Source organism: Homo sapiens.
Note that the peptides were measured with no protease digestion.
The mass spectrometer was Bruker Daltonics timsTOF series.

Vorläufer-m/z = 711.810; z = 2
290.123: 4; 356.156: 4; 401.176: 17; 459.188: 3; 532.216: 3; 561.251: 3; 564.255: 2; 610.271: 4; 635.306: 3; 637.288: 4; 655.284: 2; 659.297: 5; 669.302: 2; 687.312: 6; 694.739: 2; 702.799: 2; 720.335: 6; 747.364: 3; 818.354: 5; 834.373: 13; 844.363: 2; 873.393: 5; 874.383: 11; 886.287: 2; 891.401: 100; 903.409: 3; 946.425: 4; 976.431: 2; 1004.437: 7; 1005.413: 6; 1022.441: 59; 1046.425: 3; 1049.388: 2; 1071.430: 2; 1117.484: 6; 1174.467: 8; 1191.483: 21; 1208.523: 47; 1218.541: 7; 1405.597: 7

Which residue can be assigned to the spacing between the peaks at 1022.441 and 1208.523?
They sit 186.082 apart, and that matches tryptophan (W) (residue mass 186.079).

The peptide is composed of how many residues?
12 amino acid residues.

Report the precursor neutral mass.
Neutral mass: 1421.605 Da; formula: (m/z − 1.00728) × 2.

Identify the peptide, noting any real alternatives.
DVWMGNSRGNTW
How sure: confident

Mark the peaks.
y6+ (720.34), y7+ (834.37), y8+ (891.40), y9+ (1022.44), y10+ (1208.52), b3+ (401.18), b4+ (532.22), b8+ (946.43), b10+ (1117.48), b11+ (1218.54), y4-H2O+ (459.19), y8-H2O+ (873.39), y8-NH3+ (874.38), y9-H2O+ (1004.44), y9-NH3+ (1005.41), y10-NH3+ (1191.48), precursor-H2O++ (702.80)

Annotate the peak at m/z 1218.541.
Peak m/z 1218.541 -> b11+: the first 11 residues (DVWMGNSRGNT), charge 1+.

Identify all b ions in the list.
b3, b4, b8, b10 and b11.

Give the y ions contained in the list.
y6, y7, y8, y9 and y10.

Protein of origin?
Lipase member J (LIPJ, Q5W064), residues 81 to 92; number of other genes with the same peptide: 2.